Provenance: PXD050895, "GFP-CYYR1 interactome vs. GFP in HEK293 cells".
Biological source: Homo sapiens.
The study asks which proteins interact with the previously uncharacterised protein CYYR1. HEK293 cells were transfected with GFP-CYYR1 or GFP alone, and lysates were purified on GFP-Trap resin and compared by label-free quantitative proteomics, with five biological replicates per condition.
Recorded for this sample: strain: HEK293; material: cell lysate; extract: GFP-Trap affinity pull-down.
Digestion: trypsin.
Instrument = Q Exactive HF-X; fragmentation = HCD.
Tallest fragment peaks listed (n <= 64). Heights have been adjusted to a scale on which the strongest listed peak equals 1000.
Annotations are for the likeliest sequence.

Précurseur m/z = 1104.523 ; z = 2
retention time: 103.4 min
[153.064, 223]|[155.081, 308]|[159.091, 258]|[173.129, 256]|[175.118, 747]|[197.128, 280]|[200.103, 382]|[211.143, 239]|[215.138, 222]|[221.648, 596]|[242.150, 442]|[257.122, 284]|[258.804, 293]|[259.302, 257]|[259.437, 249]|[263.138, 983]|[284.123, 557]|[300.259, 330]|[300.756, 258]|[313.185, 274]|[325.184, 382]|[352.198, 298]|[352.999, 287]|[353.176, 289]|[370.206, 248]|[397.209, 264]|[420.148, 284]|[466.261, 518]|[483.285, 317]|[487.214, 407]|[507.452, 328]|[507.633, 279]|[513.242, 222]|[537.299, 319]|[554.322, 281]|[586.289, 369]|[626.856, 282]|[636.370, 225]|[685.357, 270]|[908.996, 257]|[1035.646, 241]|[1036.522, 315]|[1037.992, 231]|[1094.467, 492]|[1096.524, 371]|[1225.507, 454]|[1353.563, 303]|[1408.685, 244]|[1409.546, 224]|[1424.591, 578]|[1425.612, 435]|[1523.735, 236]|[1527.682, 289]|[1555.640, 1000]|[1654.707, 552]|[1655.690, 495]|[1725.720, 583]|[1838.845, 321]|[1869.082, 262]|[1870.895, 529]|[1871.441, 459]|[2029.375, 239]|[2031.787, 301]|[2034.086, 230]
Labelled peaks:
m/z 175.12: y1 +R
m/z 1225.51: y11
m/z 1353.56: y12 +Q
m/z 1424.59: y13 +A
m/z 1555.64: y14 +M
m/z 1654.71: y15 +V
m/z 1725.72: y16 +A
m/z 1838.85: y17 +L
m/z 200.10: b2 +QA
m/z 257.12: b3 +G
m/z 370.21: b4 +L
m/z 483.29: b5 +L
m/z 554.32: b6 +A
m/z 352.20: b4-18
m/z 353.18: b4-17
m/z 466.26: b5-17
m/z 537.30: b6-17
m/z 636.37: b7-17
m/z 242.15: internal AGL
What it could be: {"QAGLLAVMAQM[+15.9949]GCYVPAE[-18.0106]VCR": "possible", "QAGLLAVMAQMGCYVP[+15.9949]AE[-18.0106]VCR": "unlikely"}
The peaks do not settle the modification site.
Precursor neutral mass: 2207.031 Da